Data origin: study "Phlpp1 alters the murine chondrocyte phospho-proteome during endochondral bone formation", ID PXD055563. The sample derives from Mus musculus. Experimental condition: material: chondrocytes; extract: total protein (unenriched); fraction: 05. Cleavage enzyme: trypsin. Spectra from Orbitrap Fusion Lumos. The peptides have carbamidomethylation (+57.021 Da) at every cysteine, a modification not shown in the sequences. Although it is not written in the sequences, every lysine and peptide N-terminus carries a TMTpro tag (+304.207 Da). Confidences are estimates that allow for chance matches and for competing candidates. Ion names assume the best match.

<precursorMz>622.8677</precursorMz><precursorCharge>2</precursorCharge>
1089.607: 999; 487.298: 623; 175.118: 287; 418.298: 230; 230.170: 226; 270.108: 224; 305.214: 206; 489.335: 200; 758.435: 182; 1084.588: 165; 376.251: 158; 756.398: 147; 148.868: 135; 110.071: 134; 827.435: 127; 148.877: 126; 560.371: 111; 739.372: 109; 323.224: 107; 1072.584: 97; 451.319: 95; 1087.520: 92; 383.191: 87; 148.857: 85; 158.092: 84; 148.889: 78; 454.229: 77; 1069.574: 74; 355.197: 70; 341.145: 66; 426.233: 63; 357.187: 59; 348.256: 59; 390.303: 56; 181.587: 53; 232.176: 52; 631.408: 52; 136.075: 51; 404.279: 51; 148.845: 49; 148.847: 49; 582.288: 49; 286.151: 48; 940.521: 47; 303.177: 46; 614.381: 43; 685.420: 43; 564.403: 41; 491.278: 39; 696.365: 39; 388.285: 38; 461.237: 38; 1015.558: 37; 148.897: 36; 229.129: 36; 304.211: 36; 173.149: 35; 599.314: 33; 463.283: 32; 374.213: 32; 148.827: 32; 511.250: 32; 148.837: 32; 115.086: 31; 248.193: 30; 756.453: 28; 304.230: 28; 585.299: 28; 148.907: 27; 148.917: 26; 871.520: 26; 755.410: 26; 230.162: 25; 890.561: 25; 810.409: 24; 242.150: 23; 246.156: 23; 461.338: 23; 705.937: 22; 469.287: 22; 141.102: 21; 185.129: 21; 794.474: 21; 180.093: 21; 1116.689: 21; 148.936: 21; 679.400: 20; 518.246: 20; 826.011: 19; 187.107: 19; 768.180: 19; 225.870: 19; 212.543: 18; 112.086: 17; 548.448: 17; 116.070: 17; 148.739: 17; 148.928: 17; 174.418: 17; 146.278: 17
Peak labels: {"112.086": "R-17 immonium", "158.092": "y1-17", "175.118": "y1", "229.129": "y2-17", "242.150": "int(LAG)", "246.156": "y2", "270.108": "int(PGD)", "286.151": "y3-17", "303.177": "y3", "305.214": "whole tag", "341.145": "int(APGD)", "357.187": "y4-17", "374.213": "y4", "383.191": "int(PGDL)", "390.303": "a1", "418.298": "b1", "454.229": "int(PGDLA)", "461.338": "a2", "487.298": "y5", "489.335": "b2", "511.250": "int(PGDLAG)", "585.299": "y6-17", "739.372": "y8-17", "756.398": "y8", "758.435": "b5", "810.409": "y9-17", "827.435": "y9", "871.520": "b6"}
Candidate: LAPGDLAGAR
Reliability: confident, 99%
Other possibilities: none close
Molecular formula: C48[13C]7H94N14[15N]2O16
Theoretical neutral mass: 1243.7209 Da
Error: -0.1 ppm
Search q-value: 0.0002
Protein's organism: Mus musculus